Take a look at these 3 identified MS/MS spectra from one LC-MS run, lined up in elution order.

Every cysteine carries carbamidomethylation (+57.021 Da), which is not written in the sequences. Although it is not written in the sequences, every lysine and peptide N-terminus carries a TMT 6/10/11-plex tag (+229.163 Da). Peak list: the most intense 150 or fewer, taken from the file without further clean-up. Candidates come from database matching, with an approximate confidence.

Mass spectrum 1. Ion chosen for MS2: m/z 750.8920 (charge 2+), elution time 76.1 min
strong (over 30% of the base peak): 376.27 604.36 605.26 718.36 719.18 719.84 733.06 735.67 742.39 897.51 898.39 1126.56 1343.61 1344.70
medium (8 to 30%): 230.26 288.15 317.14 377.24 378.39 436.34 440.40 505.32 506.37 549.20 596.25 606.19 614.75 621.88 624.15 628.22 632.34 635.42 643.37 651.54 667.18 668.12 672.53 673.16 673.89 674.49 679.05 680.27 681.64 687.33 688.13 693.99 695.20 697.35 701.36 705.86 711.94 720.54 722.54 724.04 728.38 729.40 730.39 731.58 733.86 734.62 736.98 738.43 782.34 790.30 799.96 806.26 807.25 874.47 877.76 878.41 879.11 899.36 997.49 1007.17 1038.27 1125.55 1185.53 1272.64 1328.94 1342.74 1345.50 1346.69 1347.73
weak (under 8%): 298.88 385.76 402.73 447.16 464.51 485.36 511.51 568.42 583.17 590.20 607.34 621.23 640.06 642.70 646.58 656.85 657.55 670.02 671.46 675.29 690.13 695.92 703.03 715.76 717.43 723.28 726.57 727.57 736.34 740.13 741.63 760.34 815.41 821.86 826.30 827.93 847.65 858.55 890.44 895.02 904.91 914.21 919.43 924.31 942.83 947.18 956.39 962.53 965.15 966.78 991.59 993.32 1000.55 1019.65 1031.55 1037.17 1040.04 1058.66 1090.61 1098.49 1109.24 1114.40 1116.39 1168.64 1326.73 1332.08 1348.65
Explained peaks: y1 +K 376.27, y2 +E 505.32, y3 +V 604.36, y4 +D 719.18, y5 +S 806.26, b1 +S 317.14, b3 +FC 624.15, b4 +A 695.20, b5 +S 782.34, b6 +D 897.51, b8 +VE 1125.55, y4-H2O 701.36, a2 436.34, a3 596.25, y3 isotope 605.26
Matches:
1. SFCASDVEK: 0.99
Source protein: FZ domain-containing protein (PAPYR_1904, A0ABQ8UTU3)
Residues: 55-63
Taxon: Paratrimastix pyriformis
Precursor neutral mass: 1499.769 Da
Peptide ends: one end was not made by the enzyme

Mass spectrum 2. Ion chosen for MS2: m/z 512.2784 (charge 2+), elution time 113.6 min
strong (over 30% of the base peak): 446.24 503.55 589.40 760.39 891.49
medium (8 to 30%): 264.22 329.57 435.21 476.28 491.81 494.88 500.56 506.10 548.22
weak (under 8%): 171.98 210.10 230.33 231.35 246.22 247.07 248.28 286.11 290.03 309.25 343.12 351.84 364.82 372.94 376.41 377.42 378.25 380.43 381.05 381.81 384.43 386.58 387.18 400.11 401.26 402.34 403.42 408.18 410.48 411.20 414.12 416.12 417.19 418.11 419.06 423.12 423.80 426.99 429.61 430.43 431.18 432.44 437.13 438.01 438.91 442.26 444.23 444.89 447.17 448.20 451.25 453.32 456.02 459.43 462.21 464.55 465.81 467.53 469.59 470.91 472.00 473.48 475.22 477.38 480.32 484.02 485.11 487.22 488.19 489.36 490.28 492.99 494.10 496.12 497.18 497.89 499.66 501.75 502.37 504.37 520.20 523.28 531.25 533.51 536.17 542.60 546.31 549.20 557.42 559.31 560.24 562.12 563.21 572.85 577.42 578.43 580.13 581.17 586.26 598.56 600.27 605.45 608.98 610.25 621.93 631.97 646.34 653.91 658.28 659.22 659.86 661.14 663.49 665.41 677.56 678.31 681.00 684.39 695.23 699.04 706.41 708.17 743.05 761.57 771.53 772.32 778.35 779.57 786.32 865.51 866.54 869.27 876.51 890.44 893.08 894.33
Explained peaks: y2 +MN 264.22, y3 +N 378.25, y4 +G 435.21, y5 +I 548.22, y6 +F 695.23, b2 +VF 476.28, b3 +I 589.40, b4 +G 646.34, b5 +N 760.39, b6 +M 891.49, y2-NH3 247.07, y4-NH3 418.11, y5-NH3 531.25, y6-NH3 678.31, precursor-H2O^2+ 503.55, y4-NH3 isotope 419.06, b2 isotope 477.38, y5 isotope 549.20, b5 isotope 761.57
Matches:
1. VFIGNMN: 0.99
Source protein: Rna binding protein (PAPYR_7728, A0ABQ8UCA4)
Residues: 54-60
Taxon: Paratrimastix pyriformis
Precursor neutral mass: 1022.542 Da
Peptide ends: one end was not made by the enzyme

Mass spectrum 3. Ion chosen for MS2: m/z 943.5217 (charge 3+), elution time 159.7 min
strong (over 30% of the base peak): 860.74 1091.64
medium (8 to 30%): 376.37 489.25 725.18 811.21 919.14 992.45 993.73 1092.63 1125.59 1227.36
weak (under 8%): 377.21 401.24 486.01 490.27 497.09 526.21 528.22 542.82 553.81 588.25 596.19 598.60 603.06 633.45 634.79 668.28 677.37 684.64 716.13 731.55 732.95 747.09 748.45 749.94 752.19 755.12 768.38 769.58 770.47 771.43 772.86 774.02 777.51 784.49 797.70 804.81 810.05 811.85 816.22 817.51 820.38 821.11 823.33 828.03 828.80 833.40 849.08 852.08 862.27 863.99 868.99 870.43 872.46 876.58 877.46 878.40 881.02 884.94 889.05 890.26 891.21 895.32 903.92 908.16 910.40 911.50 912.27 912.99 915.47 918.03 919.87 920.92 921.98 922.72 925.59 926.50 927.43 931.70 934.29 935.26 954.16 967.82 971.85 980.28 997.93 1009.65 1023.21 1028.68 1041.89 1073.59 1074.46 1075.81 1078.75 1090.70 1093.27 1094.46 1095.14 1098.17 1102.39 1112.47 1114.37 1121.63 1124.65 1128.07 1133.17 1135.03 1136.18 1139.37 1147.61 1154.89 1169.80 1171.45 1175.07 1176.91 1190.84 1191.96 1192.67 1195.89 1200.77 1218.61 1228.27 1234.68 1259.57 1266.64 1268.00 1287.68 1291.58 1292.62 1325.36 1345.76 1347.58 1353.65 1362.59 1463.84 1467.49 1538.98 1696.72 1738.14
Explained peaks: y1 +K 376.37, y2 +L 489.25, y3 +V 588.25, y4 +C 748.45, y5 +E 877.46, y6 +D 992.45, y7 +V 1091.64, y9 +TV 1291.58, y13^2+ 817.51, b4 526.21, b8 910.40, b12 1266.64, b18^2+ 919.14, y7-H2O 1073.59, b9-H2O 993.73, b14-H2O^2+ 725.18, b16-H2O^2+ 811.21, b17-H2O^2+ 860.74, b23^2+ or y22-H2O^2+ 1227.36, y1 isotope 377.21, y2 isotope 490.27, y5 isotope 878.40, y7 isotope 1092.63, y9 isotope 1292.62
Matches:
1. GAPAPQ[+0.9840]TGTLAASLATVVDECVLK: 0.85
Precursor neutral mass: 2827.543 Da

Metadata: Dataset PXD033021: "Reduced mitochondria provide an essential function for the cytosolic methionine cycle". Organism of origin: Paratrimastix pyriformis. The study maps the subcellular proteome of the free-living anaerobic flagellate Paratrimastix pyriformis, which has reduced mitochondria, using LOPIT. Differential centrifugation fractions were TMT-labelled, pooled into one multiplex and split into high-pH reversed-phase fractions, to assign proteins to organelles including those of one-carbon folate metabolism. Sample details: material: cells; tmt channels: differential centrifugation subcellular fractions (LOPIT). The peptides come from proteins digested with trypsin. Spectra were acquired by CID fragmentation; the instrument was Orbitrap Fusion. Low-resolution MS/MS; allow 0.5 m/z on fragment masses.